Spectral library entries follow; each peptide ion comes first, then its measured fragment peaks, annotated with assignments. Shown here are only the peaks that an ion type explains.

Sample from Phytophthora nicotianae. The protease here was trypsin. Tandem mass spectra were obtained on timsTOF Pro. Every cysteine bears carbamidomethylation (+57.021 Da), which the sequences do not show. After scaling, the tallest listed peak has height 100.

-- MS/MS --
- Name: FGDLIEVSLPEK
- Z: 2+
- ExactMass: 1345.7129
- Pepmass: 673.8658
#m/z (Th)	int	assignment
1199.656	14	y11
1142.638	12	y10
1027.607	20	y9
956.517	2	b9-H2O
914.523	64	y8
861.447	3	b8
833.447	3	a8
801.438	100	y7
783.433	6	y7-H2O
573.327	26	y5
546.293	12	b5
518.300	13	a5
486.295	8	y4
433.212	17	b4
405.216	13	a4
373.210	22	y3
342.201	2	internal-DLI
320.126	25	b3
ID confidence: 99%

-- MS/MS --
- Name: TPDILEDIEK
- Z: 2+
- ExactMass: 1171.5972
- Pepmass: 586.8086
#m/z (Th)	int	assignment
1172.610	100	parent
1071.559	74	y9
1026.507	2	b9
974.509	42	y8
957.481	3	y8-NH3
897.468	3	b8
859.477	26	y7
784.380	9	b7
746.397	45	y6
683.327	3	internal-PDILED
669.358	3	b6
633.309	12	y5
615.310	2	y5-H2O
540.304	2	b5
522.288	2	b5-H2O
504.269	5	y4
487.204	1	internal-EDIE
427.221	4	b4
389.240	4	y3
358.165	2	internal-LED
326.171	1	internal-PDI
314.135	6	b3
ID confidence: 99%

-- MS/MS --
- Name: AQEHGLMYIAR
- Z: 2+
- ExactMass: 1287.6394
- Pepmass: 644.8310
#m/z (Th)	int	assignment
1288.650	100	parent
1200.566	6	y10-NH3
1114.543	1	b10
1089.547	9	y9
1071.549	2	y9-H2O
1043.520	3	b9
960.509	8	y8
823.453	15	y7
653.350	5	y5
636.317	4	b6
635.817	2	parent-H2O^2+
609.319	2	y10^2+
600.300	1	y10-H2O^2+
466.206	2	b4
ID confidence: 99%

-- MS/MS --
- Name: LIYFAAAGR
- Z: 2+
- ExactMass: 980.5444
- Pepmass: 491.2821
#m/z (Th)	int	assignment
868.474	9	y8
755.386	100	y7
738.363	2	y7-NH3
592.324	32	y6
453.213	2	internal-YFAA
445.254	17	y5
390.245	2	b3
382.181	2	internal-YFA
378.195	1	y7^2+
374.214	4	y4
311.142	1	internal-YF
303.178	2	y3
ID confidence: 99%

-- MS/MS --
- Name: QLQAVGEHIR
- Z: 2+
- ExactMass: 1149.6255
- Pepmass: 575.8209
#m/z (Th)	int	assignment
1151.645	38	parent iso1
1150.642	35	parent
1022.577	13	y9
959.496	3	b9-NH3
909.494	100	y8
892.461	38	y8-NH3
891.489	2	y8-H2O
781.438	66	y7
726.385	2	b7
710.397	60	y6
611.329	100	y5
554.299	7	y4
522.301	3	b5-H2O
446.240	3	y8-H2O^2+
441.252	5	b4
423.224	5	b8-H2O^2+
370.207	5	b3
353.183	16	b3-NH3
352.196	4	b3-H2O
242.152	2	b2
214.158	2	a2
ID confidence: 99%